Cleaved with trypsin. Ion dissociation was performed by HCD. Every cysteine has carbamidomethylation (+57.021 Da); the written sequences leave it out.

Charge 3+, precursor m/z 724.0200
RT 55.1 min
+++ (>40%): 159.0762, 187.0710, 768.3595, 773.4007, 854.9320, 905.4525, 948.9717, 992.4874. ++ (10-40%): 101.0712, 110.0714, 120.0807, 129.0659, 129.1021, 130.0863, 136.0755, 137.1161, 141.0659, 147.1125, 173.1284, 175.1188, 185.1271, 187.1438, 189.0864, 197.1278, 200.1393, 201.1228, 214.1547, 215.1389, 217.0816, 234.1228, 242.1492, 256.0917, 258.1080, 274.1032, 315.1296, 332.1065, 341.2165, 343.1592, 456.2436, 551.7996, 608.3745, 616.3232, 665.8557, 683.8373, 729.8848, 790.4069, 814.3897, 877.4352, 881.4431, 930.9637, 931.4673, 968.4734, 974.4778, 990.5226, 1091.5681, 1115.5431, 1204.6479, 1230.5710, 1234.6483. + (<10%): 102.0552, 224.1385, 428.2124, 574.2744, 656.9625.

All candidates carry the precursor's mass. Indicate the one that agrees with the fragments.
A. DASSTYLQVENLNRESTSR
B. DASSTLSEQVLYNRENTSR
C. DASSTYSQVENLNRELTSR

C fits best. b and y ions matched: 8 for A, 7 for B and 12 for C.

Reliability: good, 90%
Peaks accounted for: 101.0712 imm. Q | 102.0552 imm. E | 136.0755 imm. Y | 159.0762 a2 | 175.1188 y1 | 187.0710 b2 | 187.1438 int LT-CO | 189.0864 int ST | 197.1278 int LT-H2O | 215.1389 int LT | 256.0917 b3-H2O | 274.1032 b3 | 343.1592 int VEN | 456.2436 int VENL | 551.7996 y9²⁺ | 616.3232 y10²⁺ | 665.8557 y11²⁺ | 729.8848 y12²⁺ | 773.4007 y13²⁺ | 854.9320 y14²⁺ | 905.4525 y15²⁺ | 948.9717 y16²⁺ | 992.4874 y17²⁺